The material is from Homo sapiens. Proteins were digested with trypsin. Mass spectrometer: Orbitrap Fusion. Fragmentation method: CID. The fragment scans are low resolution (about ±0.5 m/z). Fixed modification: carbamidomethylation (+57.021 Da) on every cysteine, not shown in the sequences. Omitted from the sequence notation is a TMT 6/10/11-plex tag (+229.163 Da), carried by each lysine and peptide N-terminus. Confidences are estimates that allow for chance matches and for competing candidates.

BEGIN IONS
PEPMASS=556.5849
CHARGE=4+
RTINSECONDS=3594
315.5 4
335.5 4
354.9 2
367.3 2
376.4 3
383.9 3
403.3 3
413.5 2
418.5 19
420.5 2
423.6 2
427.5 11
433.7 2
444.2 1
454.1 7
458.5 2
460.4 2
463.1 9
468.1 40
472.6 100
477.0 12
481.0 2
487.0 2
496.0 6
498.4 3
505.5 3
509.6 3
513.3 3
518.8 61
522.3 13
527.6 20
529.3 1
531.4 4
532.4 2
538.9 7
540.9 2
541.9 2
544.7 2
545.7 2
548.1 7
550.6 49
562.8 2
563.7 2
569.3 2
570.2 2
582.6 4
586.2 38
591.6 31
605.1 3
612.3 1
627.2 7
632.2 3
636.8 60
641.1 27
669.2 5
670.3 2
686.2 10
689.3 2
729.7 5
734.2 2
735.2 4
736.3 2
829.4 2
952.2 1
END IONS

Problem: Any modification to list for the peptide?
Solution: Negative.

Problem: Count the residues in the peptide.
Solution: 16 residues long.

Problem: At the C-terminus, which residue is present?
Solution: Lysine, symbol K.

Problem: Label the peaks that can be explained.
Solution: 376.4 [y1 +K], 472.6 [y4++ +PLK], 522.3 [y5++ +V], 550.6 [y6++ +G], 586.2 [y7++ +A], 636.8 [y8++ +T], 686.2 [y9++ +V], 729.7 [y10++ +S], 498.4 [b2 +MH], 669.2 [b5 +GGG], 427.5 [b7++ +PS], 477.0 [b8++ +V], 527.6 [b9++ +T], 591.6 [b11++ +AG], 641.1 [b12++ +V], 468.1 [b8-H2O++], 670.3 [b5 iso1]

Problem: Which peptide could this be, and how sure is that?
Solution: MHGGGPSVTAGVPLKK (99%)